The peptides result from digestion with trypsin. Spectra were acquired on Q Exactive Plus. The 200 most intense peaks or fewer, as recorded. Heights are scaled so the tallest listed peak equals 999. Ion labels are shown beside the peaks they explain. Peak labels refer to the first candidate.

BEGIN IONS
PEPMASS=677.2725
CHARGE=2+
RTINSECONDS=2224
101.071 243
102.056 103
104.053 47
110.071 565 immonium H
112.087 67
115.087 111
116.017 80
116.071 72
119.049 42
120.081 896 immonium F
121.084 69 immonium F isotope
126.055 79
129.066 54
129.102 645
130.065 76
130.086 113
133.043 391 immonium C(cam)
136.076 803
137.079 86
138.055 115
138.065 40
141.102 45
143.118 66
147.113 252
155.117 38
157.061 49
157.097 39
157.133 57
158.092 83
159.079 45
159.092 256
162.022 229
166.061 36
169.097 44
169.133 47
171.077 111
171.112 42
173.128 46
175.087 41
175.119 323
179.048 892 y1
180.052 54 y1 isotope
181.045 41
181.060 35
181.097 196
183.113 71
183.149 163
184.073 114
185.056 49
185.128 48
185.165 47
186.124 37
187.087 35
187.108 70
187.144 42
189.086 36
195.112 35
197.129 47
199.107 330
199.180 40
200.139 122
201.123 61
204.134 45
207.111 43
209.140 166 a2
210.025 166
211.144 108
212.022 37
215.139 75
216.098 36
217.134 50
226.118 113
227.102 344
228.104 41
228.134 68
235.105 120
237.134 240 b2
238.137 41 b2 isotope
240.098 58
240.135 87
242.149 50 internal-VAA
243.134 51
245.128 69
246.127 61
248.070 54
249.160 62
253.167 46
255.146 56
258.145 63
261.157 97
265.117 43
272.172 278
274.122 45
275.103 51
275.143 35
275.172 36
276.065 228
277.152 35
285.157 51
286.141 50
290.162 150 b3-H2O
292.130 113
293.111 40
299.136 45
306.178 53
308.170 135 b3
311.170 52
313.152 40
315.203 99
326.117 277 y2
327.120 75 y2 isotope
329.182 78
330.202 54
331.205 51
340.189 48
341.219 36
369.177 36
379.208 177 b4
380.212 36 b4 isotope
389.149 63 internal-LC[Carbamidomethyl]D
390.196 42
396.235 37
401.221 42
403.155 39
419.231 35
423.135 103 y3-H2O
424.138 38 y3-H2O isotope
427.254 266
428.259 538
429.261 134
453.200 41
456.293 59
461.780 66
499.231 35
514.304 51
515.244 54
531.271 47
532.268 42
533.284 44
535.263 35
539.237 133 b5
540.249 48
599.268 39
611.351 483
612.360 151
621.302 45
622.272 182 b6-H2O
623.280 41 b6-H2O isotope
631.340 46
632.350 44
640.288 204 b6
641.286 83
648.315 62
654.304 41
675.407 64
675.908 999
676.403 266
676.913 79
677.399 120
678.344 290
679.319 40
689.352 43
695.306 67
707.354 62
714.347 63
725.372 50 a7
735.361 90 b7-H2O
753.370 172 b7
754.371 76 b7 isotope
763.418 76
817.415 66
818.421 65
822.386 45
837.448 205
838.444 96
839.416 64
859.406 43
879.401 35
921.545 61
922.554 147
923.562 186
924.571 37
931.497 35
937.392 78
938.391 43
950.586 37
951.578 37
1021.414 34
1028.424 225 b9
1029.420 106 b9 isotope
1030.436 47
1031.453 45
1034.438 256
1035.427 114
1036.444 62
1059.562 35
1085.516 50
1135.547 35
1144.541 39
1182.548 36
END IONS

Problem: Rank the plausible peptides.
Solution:
1) HVAAC[Carbamidomethyl]TLC[Carbamidomethyl]DFC[Carbamidomethyl], high

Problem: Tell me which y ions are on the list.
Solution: y1 and y2.

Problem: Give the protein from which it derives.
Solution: Acrosin-binding protein (JEQ12_015028, A0A836D5L5), residues 585 to 595; it is shared, with other genes numbering 1.